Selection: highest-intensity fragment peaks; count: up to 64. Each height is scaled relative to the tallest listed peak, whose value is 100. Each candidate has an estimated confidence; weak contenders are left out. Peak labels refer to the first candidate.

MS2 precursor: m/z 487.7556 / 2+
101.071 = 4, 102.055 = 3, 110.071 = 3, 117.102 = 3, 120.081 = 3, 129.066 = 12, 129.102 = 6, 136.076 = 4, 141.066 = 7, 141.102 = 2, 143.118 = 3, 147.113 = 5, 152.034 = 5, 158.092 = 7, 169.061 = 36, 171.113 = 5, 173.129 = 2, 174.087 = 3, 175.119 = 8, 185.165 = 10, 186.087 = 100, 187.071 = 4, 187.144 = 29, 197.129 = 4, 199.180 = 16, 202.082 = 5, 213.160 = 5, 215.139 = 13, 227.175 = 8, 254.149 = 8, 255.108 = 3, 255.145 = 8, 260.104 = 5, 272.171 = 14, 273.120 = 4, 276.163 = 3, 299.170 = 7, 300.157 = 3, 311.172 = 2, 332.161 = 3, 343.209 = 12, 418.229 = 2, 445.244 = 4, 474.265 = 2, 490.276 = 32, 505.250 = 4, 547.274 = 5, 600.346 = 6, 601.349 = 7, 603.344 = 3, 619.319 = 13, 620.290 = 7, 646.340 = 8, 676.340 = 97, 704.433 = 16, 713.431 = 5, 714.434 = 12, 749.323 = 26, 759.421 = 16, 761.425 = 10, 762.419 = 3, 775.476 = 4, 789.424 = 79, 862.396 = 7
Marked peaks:
y(1) +R: 175.119
y(2) +P: 272.171
y(3) +A: 343.209
y(4) +F: 490.276
y(5) +E: 619.319
y(6) +G: 676.340
y(7) +L: 789.424
b(2) +GQ: 186.087
b(3) +L: 299.170
y(2)-NH3: 255.145
b(2)-NH3: 169.061
a(2): 158.092
int. LG-CO: 143.118
int. LG: 171.113
int. GE: 187.071
int. LGE: 300.157
Imm-Q: 101.071
Imm-E: 102.055
Imm-F: 120.081
Candidate: GQLGEFAPR, firm
Mods: none
Chemical formula: C43H67N13O13
Calculated monoisotopic mass: 973.4981 Da
Precursor error: -1.5 ppm
Intensity explained: 58%
Backbone bonds with an ion: 7 of 8
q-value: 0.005
Order not shown by the fragments: G1-Q2

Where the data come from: Digested with trypsin. Spectra were recorded on Orbitrap Exploris 480 using HCD fragmentation.